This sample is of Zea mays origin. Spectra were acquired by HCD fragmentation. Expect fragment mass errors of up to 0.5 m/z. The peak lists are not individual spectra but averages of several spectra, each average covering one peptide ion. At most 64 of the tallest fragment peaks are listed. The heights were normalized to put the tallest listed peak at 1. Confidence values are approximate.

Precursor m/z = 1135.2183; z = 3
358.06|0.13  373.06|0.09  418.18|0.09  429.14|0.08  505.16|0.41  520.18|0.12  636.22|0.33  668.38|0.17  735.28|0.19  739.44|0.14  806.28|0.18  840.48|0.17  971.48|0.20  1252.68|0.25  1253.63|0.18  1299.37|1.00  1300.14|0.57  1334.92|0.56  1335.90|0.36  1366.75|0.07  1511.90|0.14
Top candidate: DIM(ox)EMVAPAGPMYQAGTLSGN(deam)PLAMTAGIHTLK (45%); DIM(ox)EMVAPAGPMYQ(deam)AGTLSGNPLAMTAGIHTLK (25%); DIMEM(ox)VAPAGPMYQAGTLSGN(deam)PLAMTAGIHTLK (15%)
The fragments leave the site open.
Marked peaks for the leading candidate:
358.06|0.13(b3-H2O)  373.06|0.09(unknown)  418.18|0.09(unknown)  429.14|0.08(unknown)  505.16|0.41(b4)  520.18|0.12(unknown)  636.22|0.33(b5)  668.38|0.17(y6)  735.28|0.19(b6)  739.44|0.14(y7)  806.28|0.18(b7)  840.48|0.17(y8)  971.48|0.20(y9)  1252.68|0.25(y12)  1253.63|0.18(y12 isotope)  1299.37|1.00(y26++)  1300.14|0.57(unknown)  1334.92|0.56(y27++)  1335.90|0.36(unknown)  1366.75|0.07(unknown)  1511.90|0.14(y15)